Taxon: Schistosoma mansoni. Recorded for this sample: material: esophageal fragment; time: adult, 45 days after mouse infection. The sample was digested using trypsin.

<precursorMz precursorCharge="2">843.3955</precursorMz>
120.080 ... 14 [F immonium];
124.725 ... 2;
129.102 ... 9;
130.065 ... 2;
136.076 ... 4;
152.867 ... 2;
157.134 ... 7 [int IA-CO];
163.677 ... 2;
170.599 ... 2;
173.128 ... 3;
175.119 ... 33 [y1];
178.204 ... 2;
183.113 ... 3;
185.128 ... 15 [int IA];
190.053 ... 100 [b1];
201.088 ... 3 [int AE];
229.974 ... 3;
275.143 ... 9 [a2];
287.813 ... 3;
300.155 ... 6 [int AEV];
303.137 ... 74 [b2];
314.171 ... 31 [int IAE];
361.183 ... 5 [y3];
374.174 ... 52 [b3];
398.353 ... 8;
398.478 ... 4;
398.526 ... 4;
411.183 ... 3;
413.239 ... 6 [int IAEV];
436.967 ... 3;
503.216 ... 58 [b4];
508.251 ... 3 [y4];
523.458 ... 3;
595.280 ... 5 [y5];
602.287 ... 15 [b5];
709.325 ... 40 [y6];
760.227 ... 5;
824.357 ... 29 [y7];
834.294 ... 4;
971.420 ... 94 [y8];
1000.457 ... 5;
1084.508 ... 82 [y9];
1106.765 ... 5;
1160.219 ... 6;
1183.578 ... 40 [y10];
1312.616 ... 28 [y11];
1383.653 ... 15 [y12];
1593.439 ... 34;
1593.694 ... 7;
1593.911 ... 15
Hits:
1. [Acetyl]-M[Oxidation]IAEVLFDNSFADR: confident
Mods: acetylation on the N-terminus and oxidation on M1
Theoretical neutral mass: 1684.7767 Da
Intensity explained: 84%
Bonds covered: 12 of 13
Protein: Protein odr-4 homolog (A0A3Q0KF91)
Residues: 1-14
Order taken from the database: A12-D13